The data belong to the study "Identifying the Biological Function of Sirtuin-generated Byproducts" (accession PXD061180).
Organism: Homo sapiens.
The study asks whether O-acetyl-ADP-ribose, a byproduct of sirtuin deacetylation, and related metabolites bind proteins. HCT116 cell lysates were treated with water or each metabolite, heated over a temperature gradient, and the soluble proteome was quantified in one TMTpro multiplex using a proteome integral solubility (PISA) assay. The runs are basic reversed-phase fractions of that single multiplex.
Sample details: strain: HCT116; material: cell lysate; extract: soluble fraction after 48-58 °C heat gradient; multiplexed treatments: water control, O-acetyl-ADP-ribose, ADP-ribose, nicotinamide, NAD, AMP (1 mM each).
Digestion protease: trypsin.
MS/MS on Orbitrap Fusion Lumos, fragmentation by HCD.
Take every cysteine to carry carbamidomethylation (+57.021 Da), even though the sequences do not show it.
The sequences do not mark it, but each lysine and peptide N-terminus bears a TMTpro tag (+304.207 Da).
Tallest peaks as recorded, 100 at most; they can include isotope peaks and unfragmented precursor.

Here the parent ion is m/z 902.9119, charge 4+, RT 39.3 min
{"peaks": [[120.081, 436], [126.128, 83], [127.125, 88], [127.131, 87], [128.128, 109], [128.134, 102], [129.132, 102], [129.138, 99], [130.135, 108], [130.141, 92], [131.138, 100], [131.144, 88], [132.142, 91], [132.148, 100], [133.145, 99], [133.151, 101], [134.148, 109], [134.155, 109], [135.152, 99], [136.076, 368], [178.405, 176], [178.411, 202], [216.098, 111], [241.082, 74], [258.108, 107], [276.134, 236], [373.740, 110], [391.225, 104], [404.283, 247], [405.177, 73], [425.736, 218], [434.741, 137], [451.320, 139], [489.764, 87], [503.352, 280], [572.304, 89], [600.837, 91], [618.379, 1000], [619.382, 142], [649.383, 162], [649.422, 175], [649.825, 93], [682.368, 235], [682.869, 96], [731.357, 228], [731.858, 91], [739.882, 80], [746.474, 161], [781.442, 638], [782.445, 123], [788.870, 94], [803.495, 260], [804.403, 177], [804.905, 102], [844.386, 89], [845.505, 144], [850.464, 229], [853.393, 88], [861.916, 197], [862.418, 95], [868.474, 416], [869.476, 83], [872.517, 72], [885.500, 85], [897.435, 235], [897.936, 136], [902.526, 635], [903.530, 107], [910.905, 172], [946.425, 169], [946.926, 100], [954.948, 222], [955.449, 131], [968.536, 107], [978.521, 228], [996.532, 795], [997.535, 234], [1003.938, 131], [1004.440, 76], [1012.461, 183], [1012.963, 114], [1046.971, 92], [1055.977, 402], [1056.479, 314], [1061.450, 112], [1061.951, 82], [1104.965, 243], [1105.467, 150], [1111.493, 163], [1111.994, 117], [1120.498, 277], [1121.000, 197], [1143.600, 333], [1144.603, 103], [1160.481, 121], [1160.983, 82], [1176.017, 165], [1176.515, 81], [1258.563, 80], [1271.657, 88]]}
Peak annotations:
  120.081 imm(F)
  126.128 reporter ion
  127.125 reporter ion
  127.131 reporter ion
  128.128 reporter ion
  128.134 reporter ion
  129.132 reporter ion
  129.138 reporter ion
  130.135 reporter ion
  130.141 reporter ion
  131.138 reporter ion
  131.144 reporter ion
  132.142 reporter ion
  132.148 reporter ion
  133.145 reporter ion
  133.151 reporter ion
  134.148 reporter ion
  134.155 reporter ion
  135.152 reporter ion
  136.076 imm(Y)
  216.098 internal SQ
  258.108 internal QE
  276.134 internal QF
  373.740 y4²⁺
  404.283 b1
  405.177 internal FQE
  451.320 y1
  503.352 b2
  600.837 y9-H3PO4²⁺
  618.379 b3
  619.382 b3 isotope
  649.422 y3
  649.825 y9²⁺
  682.368 y10-H3PO4²⁺
  682.869 y10-H3PO4²⁺ isotope
  731.357 y10²⁺
  731.858 y10²⁺ isotope
  739.882 y11-H3PO4²⁺
  746.474 y4
  781.442 b4
  782.445 b4 isotope
  788.870 y11²⁺
  803.495 y5
  804.403 y12-H3PO4²⁺
  804.905 y12-H3PO4²⁺ isotope
  844.386 y12-H2O²⁺
  850.464 b5-H2O
  853.393 y12²⁺
  861.916 y13-H3PO4²⁺
  862.418 y13-H3PO4²⁺ isotope
  868.474 b5
  869.476 b5 isotope
  872.517 y6-H3PO4
  897.435 y14-H3PO4²⁺
  897.936 y14-H3PO4²⁺ isotope
  910.905 y13²⁺
  946.425 y14²⁺
  946.926 y14²⁺ isotope
  954.948 y15-H3PO4²⁺
  955.449 y15-H3PO4²⁺ isotope
  968.536 a6
  978.521 b6-H2O
  996.532 b6
  997.535 b6 isotope
  1003.938 y15²⁺
  1004.440 y15²⁺ isotope
  1012.461 y16-H3PO4²⁺
  1012.963 y16-H3PO4²⁺ isotope
  1055.977 y17-H3PO4²⁺
  1056.479 y17-H3PO4²⁺ isotope
  1061.450 y16²⁺
  1061.951 y16²⁺ isotope
  1104.965 y17²⁺
  1105.467 y17²⁺ isotope
  1120.498 y18-H3PO4²⁺
  1121.000 y18-H3PO4²⁺ isotope
  1143.600 b7
  1144.603 b7 isotope
  1160.481 y18-H2O²⁺
  1160.983 y18-H2O²⁺ isotope
  1271.657 b8
Suggested sequence: VVDYSQFQESDDADEDYGRDS(+79.97)GPPTK - 0.99
PTMs: phosphorylation on S21; Theoretical neutral mass: 3607.6125 Da; Mass error: +1.7 ppm; Share of listed intensity explained: 83%; Species: Homo sapiens; Neutral mass: 3607.618 Da; Residues the ladder does not order: G18-S21, P24-T25